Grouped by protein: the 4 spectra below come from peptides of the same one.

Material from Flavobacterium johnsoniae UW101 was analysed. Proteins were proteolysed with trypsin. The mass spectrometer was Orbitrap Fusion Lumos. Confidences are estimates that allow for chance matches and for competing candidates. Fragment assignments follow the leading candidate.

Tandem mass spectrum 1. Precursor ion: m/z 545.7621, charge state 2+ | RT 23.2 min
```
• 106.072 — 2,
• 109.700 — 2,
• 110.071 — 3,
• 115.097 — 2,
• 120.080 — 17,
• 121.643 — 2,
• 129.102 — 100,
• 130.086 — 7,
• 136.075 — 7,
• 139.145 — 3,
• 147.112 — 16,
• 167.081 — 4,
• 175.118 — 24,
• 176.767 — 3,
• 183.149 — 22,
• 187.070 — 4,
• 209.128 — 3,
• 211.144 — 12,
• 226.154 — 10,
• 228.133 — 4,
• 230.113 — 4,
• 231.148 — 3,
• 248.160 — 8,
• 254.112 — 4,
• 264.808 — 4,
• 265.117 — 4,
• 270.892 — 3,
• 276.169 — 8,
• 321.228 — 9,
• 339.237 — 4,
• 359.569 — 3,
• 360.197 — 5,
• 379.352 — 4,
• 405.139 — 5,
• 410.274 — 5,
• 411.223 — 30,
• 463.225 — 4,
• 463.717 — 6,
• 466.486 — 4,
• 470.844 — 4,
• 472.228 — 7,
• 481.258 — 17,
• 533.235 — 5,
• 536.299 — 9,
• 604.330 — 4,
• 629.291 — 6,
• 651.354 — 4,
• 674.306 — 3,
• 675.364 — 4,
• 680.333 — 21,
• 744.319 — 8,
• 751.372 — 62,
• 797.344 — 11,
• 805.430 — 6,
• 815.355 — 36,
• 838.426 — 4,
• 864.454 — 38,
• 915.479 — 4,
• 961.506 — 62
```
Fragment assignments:
| m/z | ion |
|---|---|
| 147.112 | y1 +K |
| 248.160 | y2 +T |
| 411.223 | y3 +Y |
| 629.291 | y4 +W[Dioxidation] |
| 744.319 | y5 +D |
| 815.355 | y6 +A |
| 472.228 | y7++ +K |
| 276.169 | b2 +FK |
| 129.102 | y1-H2O |
| 130.086 | y1-NH3 |
| 797.344 | y6-H2O |
| 463.225 | y7-H2O++ |
| 463.717 | y7-NH3++ |
| 405.139 | int(ADW[Dioxidation]) |
| 533.235 | int(KADW[Dioxidation]) |
| 120.080 | immonium F |
| 136.075 | immonium Y |
Potential peptides:
- FKADW[Dioxidation]YTK (prob. 0.90)

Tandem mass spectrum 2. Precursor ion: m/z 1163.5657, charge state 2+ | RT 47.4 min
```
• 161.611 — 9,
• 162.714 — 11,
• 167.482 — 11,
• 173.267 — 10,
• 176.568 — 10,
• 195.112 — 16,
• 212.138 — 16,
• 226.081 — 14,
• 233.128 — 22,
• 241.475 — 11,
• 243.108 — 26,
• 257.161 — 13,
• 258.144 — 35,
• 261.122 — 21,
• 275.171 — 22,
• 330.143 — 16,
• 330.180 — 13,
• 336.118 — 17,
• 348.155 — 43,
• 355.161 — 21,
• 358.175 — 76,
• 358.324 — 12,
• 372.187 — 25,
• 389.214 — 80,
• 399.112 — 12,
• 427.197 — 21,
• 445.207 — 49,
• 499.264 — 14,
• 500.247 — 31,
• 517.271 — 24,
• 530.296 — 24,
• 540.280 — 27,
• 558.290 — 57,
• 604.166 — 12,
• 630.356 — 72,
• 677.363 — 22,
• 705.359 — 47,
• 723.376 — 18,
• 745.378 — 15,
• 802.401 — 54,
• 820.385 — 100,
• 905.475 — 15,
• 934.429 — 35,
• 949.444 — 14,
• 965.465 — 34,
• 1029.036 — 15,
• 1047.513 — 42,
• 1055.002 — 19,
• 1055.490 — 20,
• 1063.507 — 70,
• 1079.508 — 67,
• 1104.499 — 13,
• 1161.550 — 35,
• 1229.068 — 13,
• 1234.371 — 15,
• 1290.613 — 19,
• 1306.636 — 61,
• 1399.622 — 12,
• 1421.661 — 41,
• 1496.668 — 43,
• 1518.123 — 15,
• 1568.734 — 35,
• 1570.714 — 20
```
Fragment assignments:
| m/z | ion |
|---|---|
| 275.171 | y2 +QK |
| 389.214 | y3 +N |
| 517.271 | y4 +Q |
| 630.356 | y5 +L |
| 745.378 | y6 +D |
| 802.401 | y7 +G |
| 965.465 | y8 +Y |
| 1079.508 | y9 +N |
| 1306.636 | y11 +NI |
| 1421.661 | y12 +N[Deamidated] |
| 1568.734 | y13 +F |
| 1063.507 | y18++ |
| 558.290 | b5 |
| 905.475 | b8 +SLF |
| 257.161 | y2-H2O |
| 258.144 | y2-NH3 |
| 372.187 | y3-NH3 |
| 499.264 | y4-H2O |
| 500.247 | y4-NH3 |
| 1055.002 | y18-NH3++ |
| 540.280 | b5-H2O |
| 530.296 | a5 |
| 195.112 | int(PP) |
| 233.128 | int(PY-CO) |
| 243.108 | int(QN) |
| 261.122 | int(PY) |
| 330.143 | int(PYS-H2O) |
| 336.118 | int(YGD) |
| 348.155 | int(PYS) |
| 358.175 | int(PPY) |
| 445.207 | int(PPYS) |
| 705.359 | int(PPYSLF) |
Potential peptides:
- VTPPYSLFN[Deamidated]NINYGDLQNQK (prob. 0.95)

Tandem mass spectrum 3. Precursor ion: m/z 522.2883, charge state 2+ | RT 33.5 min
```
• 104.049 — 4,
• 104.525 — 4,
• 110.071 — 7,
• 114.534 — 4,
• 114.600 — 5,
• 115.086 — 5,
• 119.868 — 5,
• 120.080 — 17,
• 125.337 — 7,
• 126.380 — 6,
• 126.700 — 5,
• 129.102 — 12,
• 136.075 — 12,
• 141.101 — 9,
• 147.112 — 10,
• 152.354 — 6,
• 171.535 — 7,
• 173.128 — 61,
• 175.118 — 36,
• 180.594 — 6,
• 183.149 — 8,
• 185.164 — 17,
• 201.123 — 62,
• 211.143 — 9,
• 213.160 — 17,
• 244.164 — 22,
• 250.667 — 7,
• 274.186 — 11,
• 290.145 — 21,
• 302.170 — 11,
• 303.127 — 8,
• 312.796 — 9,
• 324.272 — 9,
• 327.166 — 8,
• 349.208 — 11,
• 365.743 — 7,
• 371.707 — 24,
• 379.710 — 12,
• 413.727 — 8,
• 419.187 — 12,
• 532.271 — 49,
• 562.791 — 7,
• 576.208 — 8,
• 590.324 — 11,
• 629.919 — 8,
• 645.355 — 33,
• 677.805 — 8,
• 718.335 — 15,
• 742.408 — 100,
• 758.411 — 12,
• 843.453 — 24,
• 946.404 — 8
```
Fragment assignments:
| m/z | ion |
|---|---|
| 175.118 | y1 +R |
| 290.145 | y2 +D |
| 419.187 | y3 +E |
| 532.271 | y4 +I |
| 645.355 | y5 +I |
| 742.408 | y6 +P |
| 371.707 | y6++ |
| 843.453 | y7 +T |
| 201.123 | b2 +SL |
| 302.170 | b3 +T |
| 173.128 | a2 |
| 183.149 | int(PI-CO) |
| 211.143 | int(PI) |
Potential peptides:
- SLTPIIEDR (prob. 0.99)

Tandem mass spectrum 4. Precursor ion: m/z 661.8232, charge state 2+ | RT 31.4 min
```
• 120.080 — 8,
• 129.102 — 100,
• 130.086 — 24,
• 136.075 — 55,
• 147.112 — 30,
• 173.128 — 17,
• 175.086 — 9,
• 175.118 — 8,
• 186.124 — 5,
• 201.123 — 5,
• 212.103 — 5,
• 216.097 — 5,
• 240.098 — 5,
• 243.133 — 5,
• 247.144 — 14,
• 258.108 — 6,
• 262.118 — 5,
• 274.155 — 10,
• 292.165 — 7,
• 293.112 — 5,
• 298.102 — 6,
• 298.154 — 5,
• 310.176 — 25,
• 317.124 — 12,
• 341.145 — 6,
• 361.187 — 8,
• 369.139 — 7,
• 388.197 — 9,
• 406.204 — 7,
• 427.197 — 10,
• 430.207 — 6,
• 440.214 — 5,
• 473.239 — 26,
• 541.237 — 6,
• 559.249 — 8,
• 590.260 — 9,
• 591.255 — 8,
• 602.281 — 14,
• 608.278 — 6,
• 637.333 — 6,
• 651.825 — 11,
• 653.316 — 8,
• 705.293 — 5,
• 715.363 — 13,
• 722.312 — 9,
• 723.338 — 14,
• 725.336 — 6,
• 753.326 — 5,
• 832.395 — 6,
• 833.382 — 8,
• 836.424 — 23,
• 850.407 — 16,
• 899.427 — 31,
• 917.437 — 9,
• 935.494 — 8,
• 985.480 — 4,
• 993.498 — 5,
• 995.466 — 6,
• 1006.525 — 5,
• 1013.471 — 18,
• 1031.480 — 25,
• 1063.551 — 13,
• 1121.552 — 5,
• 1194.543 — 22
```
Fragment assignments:
| m/z | ion |
|---|---|
| 147.112 | y1 +K |
| 310.176 | y2 +Y |
| 473.239 | y3 +Y |
| 602.281 | y4 +E |
| 715.363 | y5 +L |
| 917.437 | y6 +W[Oxidation] |
| 1031.480 | y7 +N |
| 1194.543 | y8 +Y |
| 292.165 | b2 +KY |
| 406.204 | b3 +N |
| 608.278 | b4 +W[Oxidation] |
| 361.187 | b5++ +L |
| 850.407 | b6 +E |
| 1013.471 | b7 +Y |
| 129.102 | y1-H2O |
| 130.086 | y1-NH3 |
| 899.427 | y6-H2O |
| 274.155 | b2-H2O |
| 388.197 | b3-H2O |
| 591.255 | b4-NH3 |
| 832.395 | b6-H2O |
| 833.382 | b6-NH3 |
| 995.466 | b7-H2O |
| 985.480 | a7 |
| 653.316 | precursor-NH3++ |
| 243.133 | int(LE) |
| 293.112 | int(EY) |
| 317.124 | int(NW[Oxidation]) |
| 430.207 | int(NW[Oxidation]L) |
| 559.249 | int(NW[Oxidation]LE) |
| 136.075 | immonium Y |
Potential peptides:
- KYNW[Oxidation]LEYYK (prob. 0.90)

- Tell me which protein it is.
  Surface antigen (D15) (Fjoh_1690, A5FJ90).

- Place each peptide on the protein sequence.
  VTPPYSLFNNINYGDLQNQK (633-652), KYNWLEYYK (710-718), FKADWYTK (721-728), SLTPIIEDR (786-794).

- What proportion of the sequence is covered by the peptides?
  5% coverage, from 46 of 900 residues.